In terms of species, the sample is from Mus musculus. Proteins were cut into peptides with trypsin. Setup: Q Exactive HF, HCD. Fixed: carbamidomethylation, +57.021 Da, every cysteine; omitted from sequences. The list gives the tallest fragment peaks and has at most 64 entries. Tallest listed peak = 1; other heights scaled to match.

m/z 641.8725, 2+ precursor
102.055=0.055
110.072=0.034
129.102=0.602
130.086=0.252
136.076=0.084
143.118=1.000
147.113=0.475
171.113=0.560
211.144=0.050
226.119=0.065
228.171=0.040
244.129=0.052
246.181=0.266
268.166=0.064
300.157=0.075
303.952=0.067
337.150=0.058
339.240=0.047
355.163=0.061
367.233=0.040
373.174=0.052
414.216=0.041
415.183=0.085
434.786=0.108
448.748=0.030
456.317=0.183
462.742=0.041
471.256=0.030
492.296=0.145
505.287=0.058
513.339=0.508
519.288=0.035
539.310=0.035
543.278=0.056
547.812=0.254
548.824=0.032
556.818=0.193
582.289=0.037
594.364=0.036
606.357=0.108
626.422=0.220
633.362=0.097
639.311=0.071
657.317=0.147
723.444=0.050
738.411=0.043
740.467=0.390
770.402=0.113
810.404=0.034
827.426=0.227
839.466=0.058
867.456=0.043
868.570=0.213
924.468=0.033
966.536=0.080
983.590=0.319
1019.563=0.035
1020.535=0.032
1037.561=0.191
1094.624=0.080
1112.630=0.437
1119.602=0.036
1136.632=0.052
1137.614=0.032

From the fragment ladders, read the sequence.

The precursor m/z of 641.8725 at charge 2+ translates to a neutral mass of 1281.730 Da.

Reading from the C-terminal end, the y series starts at water plus a proton (19.018):
y1 147.113: +128.095 = K
y2 246.181: +99.068 = V
y4 456.317: +210.136 = perhaps L/I + P (order unknown)
y5 513.339: +57.022 = G
y6 626.422: +113.083 = L/I
y7 740.467: +114.045 = N
y8 868.570: +128.103 = K
y9 983.590: +115.020 = D
y10 1112.630: +129.040 = E
The gap from the last y ion to the whole peptide (MH+) is 170.11, which corresponds to perhaps A + V, or G + L/I (order unknown)

b series, read from the N-terminus, starting from a proton (1.007):
b2 171.113: +170.106 = perhaps A + V, or G + L/I (order unknown)
b3 300.157: +129.044 = E
b4 415.183: +115.026 = D
b5 543.278: +128.095 = K
b6 657.317: +114.039 = N
b7 770.402: +113.085 = L/I
b8 827.426: +57.024 = G
b9 924.468: +97.042 = P
b10 1037.561: +113.093 = L/I
b11 1136.632: +99.071 = V
Remaining mass between the last b ion and MH+ - H2O: 128.10 = K

What the steps support is [gap 170.106]EDKNLGPLVK; they leave the rest open. Each L may be isoleucine.

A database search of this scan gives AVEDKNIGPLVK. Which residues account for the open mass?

The gap of 170.106 is AV, calculated 170.106.
The whole peptide comes to 1281.729 Da, against 1281.730 measured.

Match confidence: secure
Labelled peaks:
- y_1 +K, 147.113
- y_2 +V, 246.181
- y_4 +PL, 456.317
- y_5 +G, 513.339
- y_6 +I, 626.422
- y_7 +N, 740.467
- y_8 +K, 868.570
- y_8++, 434.786
- y_9 +D, 983.590
- y_9++, 492.296
- y_10 +E, 1112.630
- y_10++, 556.818
- y_11++ +V, 606.357
- b_2 +AV, 171.113
- b_3 +E, 300.157
- b_4 +D, 415.183
- b_5 +K, 543.278
- b_6 +N, 657.317
- b_7 +I, 770.402
- b_8 +G, 827.426
- b_8++, 414.216
- b_9 +P, 924.468
- b_9++, 462.742
- b_10 +L, 1037.561
- b_10++, 519.288
- b_11 +V, 1136.632
- y_1-H2O, 129.102
- y_1-NH3, 130.086
- y_2-H2O, 228.171
- y_7-NH3, 723.444
- y_10-H2O, 1094.624
- y_10-H2O++, 547.812
- b_6-H2O, 639.311
- b_8-NH3, 810.404
- b_10-H2O, 1019.563
- b_10-NH3, 1020.535
- b_11-NH3, 1119.602
- a_2, 143.118
- p-NH3++, 633.362
- internal-PL, 211.144
- internal-DK, 244.129
- internal-IGP, 268.166
- internal-EDK-H2O, 355.163
- internal-GPLV, 367.233
- internal-EDK, 373.174
- internal-DKNI, 471.256
- E immonium, 102.055